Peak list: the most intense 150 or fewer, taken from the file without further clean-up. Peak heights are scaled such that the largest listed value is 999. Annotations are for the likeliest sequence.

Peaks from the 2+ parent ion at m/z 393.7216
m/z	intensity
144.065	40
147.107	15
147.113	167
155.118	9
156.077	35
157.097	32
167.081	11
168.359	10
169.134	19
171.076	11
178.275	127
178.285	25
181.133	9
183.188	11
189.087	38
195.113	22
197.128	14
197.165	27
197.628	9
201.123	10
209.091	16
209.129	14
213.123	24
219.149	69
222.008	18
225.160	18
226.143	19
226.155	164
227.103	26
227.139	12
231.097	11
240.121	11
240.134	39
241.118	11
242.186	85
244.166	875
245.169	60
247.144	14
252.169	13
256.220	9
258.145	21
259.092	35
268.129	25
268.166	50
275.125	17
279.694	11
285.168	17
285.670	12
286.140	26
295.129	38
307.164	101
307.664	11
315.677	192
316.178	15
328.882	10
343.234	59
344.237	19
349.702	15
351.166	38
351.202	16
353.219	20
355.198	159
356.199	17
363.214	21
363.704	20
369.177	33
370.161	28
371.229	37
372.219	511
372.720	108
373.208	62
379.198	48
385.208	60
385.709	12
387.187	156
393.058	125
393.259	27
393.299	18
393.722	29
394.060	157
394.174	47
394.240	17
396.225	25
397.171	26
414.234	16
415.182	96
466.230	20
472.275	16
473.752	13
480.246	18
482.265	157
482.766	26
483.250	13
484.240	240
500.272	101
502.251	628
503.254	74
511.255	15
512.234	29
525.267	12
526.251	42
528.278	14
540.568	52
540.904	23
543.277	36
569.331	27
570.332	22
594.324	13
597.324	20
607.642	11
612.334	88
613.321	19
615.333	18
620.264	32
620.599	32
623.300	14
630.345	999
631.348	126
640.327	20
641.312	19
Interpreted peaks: y1 147.113 | y2 244.166 | y3 373.208 | y4 472.275 | y6 630.345 | y6++ 315.677 | b1 157.097 | b4 414.234 | b5 543.277 | b6 640.327 | y2-H2O 226.155 | y2-NH3 227.139 | y3-H2O 355.198 | y6-H2O 612.334 | y6-NH3 613.321 | y6-NH3++ 307.164 | b4-H2O 396.225 | b5-H2O 525.267 | prec-NH3++ 385.208 | prec++ 393.722 | internal EP-H2O 209.091 | internal EP 227.103 | internal SAV-H2O 240.134 | internal SAV 258.145 | internal SAVE 387.187 | y2 M+1 245.169 | y6-NH3++ M+1 307.664 | y6++ M+1 316.178 | y3-H2O M+1 356.199 | prec-NH3++ M+1 385.709 | y6 M+1 631.348
Suggested sequence: [+43.0058]-ISAVEPK
Probability: 85%
Mods: carbamylation on the N-terminus; Elemental formula: C34H59N9O12; Theoretical neutral mass: 785.4283 Da; Mass error: +0.4 ppm; Explained intensity: 46%; Backbone bonds with an ion: 5 of 6; Protein match: LIM domain only protein 7 (LMO7, Q8WWI1); Organism: Homo sapiens; Neutral mass: 785.429 Da

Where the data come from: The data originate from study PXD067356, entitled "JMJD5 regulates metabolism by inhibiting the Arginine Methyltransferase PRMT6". Species listed for the study: Homo sapiens and Mus musculus. Recorded for this sample: genotype: JMJD5 catalytically dead mutant. Proteins were digested with trypsin. MS instrument: Orbitrap Fusion Lumos | fragmentation: HCD.